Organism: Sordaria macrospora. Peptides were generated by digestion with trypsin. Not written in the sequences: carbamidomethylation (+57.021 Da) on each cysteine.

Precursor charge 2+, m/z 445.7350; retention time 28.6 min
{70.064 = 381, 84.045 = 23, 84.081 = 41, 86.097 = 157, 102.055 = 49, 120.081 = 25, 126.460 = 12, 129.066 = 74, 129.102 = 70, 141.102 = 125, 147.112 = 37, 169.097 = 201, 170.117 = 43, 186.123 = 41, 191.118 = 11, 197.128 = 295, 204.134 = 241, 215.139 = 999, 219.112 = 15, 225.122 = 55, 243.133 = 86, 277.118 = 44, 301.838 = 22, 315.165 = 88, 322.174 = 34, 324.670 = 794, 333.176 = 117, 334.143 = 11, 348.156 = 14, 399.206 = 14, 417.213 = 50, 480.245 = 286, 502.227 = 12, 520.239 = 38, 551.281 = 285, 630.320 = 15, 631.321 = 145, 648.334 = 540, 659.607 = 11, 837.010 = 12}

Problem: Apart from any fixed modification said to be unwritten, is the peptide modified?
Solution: Nope.

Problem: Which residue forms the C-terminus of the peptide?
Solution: Lysine, i.e. K.

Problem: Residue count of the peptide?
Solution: A total of 8 residues.

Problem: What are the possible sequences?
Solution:
1. EIPAFEGK, 99%

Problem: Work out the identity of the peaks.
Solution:
* 70.064 = immonium P
* 84.045 = immonium E-H2O
* 84.081 = immonium K-NH3
* 86.097 = immonium L/I
* 102.055 = a1+
* 120.081 = immonium F
* 129.102 = y1-H2O+
* 141.102 = internal-PA-CO
* 147.112 = y1+
* 169.097 = internal-PA
* 186.123 = y2-H2O+
* 191.118 = internal-AF-CO
* 204.134 = y2+
* 215.139 = a2+
* 219.112 = internal-AF
* 225.122 = b2-H2O+
* 243.133 = b2+
* 277.118 = internal-FE
* 315.165 = y3-H2O+
* 322.174 = b3-H2O+
* 324.670 = y6++
* 333.176 = y3+
* 348.156 = internal-AFE
* 480.245 = y4+
* 502.227 = internal-PAFEG
* 551.281 = y5+
* 630.320 = y6-H2O+
* 648.334 = y6+

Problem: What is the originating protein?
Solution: Aldose 1-epimerase (SMACR_06055, A0A8S8ZMC0), residues 101 to 108.

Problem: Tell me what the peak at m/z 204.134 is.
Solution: m/z 204.134: y2+, the last 2 residues (GK), charge 1+.